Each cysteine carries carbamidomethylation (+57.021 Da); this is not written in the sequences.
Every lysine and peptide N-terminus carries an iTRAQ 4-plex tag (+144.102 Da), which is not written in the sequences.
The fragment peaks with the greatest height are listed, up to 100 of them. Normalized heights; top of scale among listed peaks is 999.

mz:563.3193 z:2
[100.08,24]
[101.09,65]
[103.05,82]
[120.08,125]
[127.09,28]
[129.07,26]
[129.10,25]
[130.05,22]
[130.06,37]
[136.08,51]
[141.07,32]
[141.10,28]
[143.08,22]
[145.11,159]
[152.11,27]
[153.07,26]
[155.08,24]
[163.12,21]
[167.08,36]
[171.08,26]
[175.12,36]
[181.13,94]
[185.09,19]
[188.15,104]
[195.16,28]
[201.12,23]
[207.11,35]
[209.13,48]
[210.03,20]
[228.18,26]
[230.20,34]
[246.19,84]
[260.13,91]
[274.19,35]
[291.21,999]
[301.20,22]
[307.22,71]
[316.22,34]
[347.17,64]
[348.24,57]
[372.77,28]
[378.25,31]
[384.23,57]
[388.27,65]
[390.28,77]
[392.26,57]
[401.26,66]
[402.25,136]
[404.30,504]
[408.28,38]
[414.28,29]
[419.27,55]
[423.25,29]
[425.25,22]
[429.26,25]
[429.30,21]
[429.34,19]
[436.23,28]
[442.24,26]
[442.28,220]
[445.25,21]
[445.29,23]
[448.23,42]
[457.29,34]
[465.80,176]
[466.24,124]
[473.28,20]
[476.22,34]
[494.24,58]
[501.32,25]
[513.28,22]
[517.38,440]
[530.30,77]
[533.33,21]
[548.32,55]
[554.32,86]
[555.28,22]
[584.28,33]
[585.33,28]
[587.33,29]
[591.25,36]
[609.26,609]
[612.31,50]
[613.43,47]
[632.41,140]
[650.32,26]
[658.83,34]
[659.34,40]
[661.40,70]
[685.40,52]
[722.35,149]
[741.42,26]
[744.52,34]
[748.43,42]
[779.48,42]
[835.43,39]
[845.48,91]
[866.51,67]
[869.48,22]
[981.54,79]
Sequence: DSFDIIK - 99%
Explained intensity: 52%; Cleavages seen: 6 of 6; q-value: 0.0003; Protein's organism: Homo sapiens; Observed mass: 1124.624 Da
Labelled peaks: F immonium (120.08); whole tag (145.11); b1 (260.13); y1-NH3 (274.19); y1 (291.21); b2 (347.17); y2 (404.30); y6-NH3(2+) (425.25); a3 (466.24); b3-H2O (476.22); b3 (494.24); y3 (517.38); p-H2O(2+) (554.32); b4-H2O (591.25); b4 (609.26); y4 (632.41); b5 (722.35); y5 (779.48); b6 (835.43); y6 (866.51)

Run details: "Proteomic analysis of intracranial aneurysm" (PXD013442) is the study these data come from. Sample species: Homo sapiens. The sample: material: brain vessel tissue; groups in itraq mix: control and three intracranial aneurysm subgroups (pooled). Enzymatic digestion was performed using trypsin. Acquisition details: instrument LTQ Orbitrap, fragmentation HCD.